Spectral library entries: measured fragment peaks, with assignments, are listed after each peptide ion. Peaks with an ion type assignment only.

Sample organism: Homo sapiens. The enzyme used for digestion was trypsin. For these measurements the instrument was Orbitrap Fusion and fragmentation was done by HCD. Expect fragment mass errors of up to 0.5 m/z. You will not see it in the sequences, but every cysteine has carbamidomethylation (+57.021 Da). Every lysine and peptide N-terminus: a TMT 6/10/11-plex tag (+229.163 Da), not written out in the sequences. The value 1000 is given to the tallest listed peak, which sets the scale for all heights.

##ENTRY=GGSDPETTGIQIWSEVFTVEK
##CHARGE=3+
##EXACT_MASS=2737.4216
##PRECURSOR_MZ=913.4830
ProductMz  int  annotation
159.06  302  imm W
376.35  590  y1
403.25  73  a3
487.50  101  y2-H2O
505.39  1000  y2
506.39  171  y2 isotope
546.33  953  b4
547.35  263  b4 isotope
573.05  290  b10²⁺
604.53  587  y3
605.55  76  y3 isotope
637.16  97  b11²⁺
693.38  161  b12²⁺
705.54  657  y4
706.47  217  y4 isotope
772.48  434  b6
773.43  107  b6 isotope
786.85  201  b13²⁺
834.60  96  y5-H2O
852.63  771  y5
853.64  321  y5 isotope
873.47  253  b7
874.51  132  b7 isotope
951.76  368  y6
952.70  129  y6 isotope
974.62  215  b8
975.54  71  b8 isotope
1013.50  96  b9-H2O
1031.61  583  b9
1032.60  316  b9 isotope
1080.80  102  y7
1081.82  69  y7 isotope
1144.70  488  b10
1145.74  271  b10 isotope
1167.85  253  y8
1168.87  188  y8 isotope
1272.77  355  b11
1273.81  286  b11 isotope
1353.99  231  y9
1354.94  89  y9 isotope
1385.92  368  b12
1386.92  294  b12 isotope
END
How sure: almost certain

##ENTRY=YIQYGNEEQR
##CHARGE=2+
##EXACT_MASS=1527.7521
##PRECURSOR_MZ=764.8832
ProductMz  int  annotation
136.15  272  imm Y
175.11  669  y1
303.24  754  y2
365.16  328  a1
393.25  1000  b1
432.22  312  y3
478.29  308  a2
506.40  806  b2
606.35  239  a3
634.45  829  b3
732.42  362  y6
797.59  265  b4
854.63  315  b5
895.59  512  y7
968.69  364  b6
1023.56  594  y8
1097.72  316  b7
1136.68  631  y9
1226.83  219  b8
1354.87  238  b9
END
How sure: almost certain

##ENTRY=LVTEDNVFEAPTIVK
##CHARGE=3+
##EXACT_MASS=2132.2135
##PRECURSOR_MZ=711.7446
ProductMz  int  annotation
343.26  90  b1
376.36  573  y1
377.31  108  y1 isotope
393.83  125  y5²⁺
442.42  178  b2
451.36  87  b6²⁺
475.42  747  y2
476.36  105  y2 isotope
501.04  182  b7²⁺
543.45  142  b3
544.35  54  b3 isotope
588.51  285  y3
589.46  132  y3 isotope
672.51  138  b4
689.56  256  y4
690.59  51  y4 isotope
768.61  77  y5-H2O
786.65  971  y5
857.65  141  y6
873.58  62  a6
883.66  49  b6-H2O
901.65  1000  b6
902.65  253  b6 isotope
982.60  51  b7-H2O
986.71  75  y7
1000.72  688  b7
1001.70  135  b7 isotope
1133.88  57  y8
1147.83  94  b8
1276.86  187  b9
1277.83  92  b9 isotope
1347.89  136  b10
1348.85  65  b10 isotope
END
How sure: almost certain